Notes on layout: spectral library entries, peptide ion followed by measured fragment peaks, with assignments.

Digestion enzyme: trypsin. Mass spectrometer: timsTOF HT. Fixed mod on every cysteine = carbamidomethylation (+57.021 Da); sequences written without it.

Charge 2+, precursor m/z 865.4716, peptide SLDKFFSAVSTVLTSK
72.081=11 [imm V]
84.079=3 [imm K-NH3]
86.096=9 [imm L/I]
117.347=3
127.033=3
197.106=3
198.126=5
199.106=9
199.181=34
201.121=27 [b2]
203.094=4
209.097=13
211.144=7
212.103=5
213.160=18
215.138=4
216.226=5
217.136=5
219.112=5
225.102=7
226.118=82
227.173=22
230.079=3
231.148=8
233.161=6
234.144=17 [y2]
239.147=4
244.129=100
244.356=3
249.119=5
254.115=8
254.146=3
258.144=15 [int. SAV]
263.092=8
267.115=5
267.147=10
268.136=3
270.182=9
271.139=20
284.119=3
284.197=5
285.156=14
286.144=6
288.135=4 [int. FSA-H2O]
290.156=8
292.130=4
295.145=4
296.201=3
297.161=3
299.172=3
304.044=5
306.142=4 [int. FSA]
310.179=7
312.168=3
316.151=17 [b3]
317.220=3
320.175=3
325.181=7
330.224=3
333.179=4
335.071=4
335.192=38 [y3]
338.181=5
339.204=7
340.147=4
341.177=6
356.221=4
359.193=4 [int. AVST]
359.234=3
370.251=4
373.188=8
382.174=10 [int. FFS]
383.229=3
384.225=13
391.199=5
392.221=3
401.229=3
426.234=6 [b4-H2O]
428.214=6
430.269=5 [y4-H2O]
444.245=8 [b4]
445.222=11
448.275=17 [y4]
458.211=4
462.242=3
470.239=3
492.248=3
495.271=4
517.299=3
524.266=3
539.292=3
547.341=3 [y5]
561.306=3 [y11-H2O^2]
563.311=6
564.292=8
591.309=21 [b5]
605.257=3
707.412=3
756.220=3
834.477=4 [y8]
Confidence: 0.99

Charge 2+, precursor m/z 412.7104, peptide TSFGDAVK
56.119=9
72.079=10 [imm V]
74.059=24 [a1]
189.088=27 [b2]
200.140=49
201.771=7
205.096=15
216.095=30
235.106=16
244.092=85 [int. GDA]
246.181=56 [y2]
251.150=8
259.142=8
262.096=11
267.465=10
273.117=9
297.152=18
308.162=13 [a3]
315.166=8
317.217=53 [y3]
320.124=36 [int. FGD]
341.145=8
363.166=14
368.228=8
376.153=8
391.161=40 [int. FGDA]
391.859=8
407.159=16
408.385=10
430.191=11
452.750=10
478.185=9
489.221=13
489.264=24 [y5]
490.241=12
554.293=10
636.332=7 [y6]
639.449=8
723.378=24 [y7]
825.437=100
Confidence: 0.98